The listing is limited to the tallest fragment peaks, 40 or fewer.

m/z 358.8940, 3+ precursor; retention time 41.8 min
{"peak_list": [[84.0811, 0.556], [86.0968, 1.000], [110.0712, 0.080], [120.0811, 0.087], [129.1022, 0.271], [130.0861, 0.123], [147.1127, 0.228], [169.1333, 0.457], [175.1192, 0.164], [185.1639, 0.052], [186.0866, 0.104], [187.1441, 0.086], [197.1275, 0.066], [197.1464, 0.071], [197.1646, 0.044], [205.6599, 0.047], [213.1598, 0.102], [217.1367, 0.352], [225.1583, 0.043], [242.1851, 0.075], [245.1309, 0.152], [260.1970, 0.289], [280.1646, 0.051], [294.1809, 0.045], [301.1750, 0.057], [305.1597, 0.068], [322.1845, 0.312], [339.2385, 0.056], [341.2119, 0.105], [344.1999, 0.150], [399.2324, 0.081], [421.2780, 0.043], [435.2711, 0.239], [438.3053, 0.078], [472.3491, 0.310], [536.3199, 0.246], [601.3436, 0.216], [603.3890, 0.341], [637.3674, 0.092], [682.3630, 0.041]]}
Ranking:
#1 KLPVTTLFR, 0.99
Modifications: none
Elemental formula: C51H87N13O12
Calculated mass: 1073.6597 Da
Precursor error: +0.4 ppm
Intensity explained: 44%
Bond coverage: 7 of 8
Measured neutral mass: 1073.660 Da
Order not fixed by the main ion series: K1-L2
Peak assignments:
175.1192 y1
322.1845 y2
435.2711 y3
536.3199 y4
637.3674 y5
242.1851 b2
339.2385 b3
438.3053 b4
305.1597 y2-NH3
225.1583 b2-NH3
421.2780 b4-NH3
84.0811 immonium K-NH3
86.0968 immonium L/I
120.0811 immonium F

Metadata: Sample origin: Maribacter sp. MAR_2009_72. Sample conditions: strain: MAR_2009_72 (DSM 29384); material: cells; medium: HaHa_100V with 0.3 g/L casamino acids; treatment: galactose; dose: 2 g/L; time: harvest at OD600 0.25. Proteins were proteolysed with trypsin. Measured on Q Exactive HF (HCD).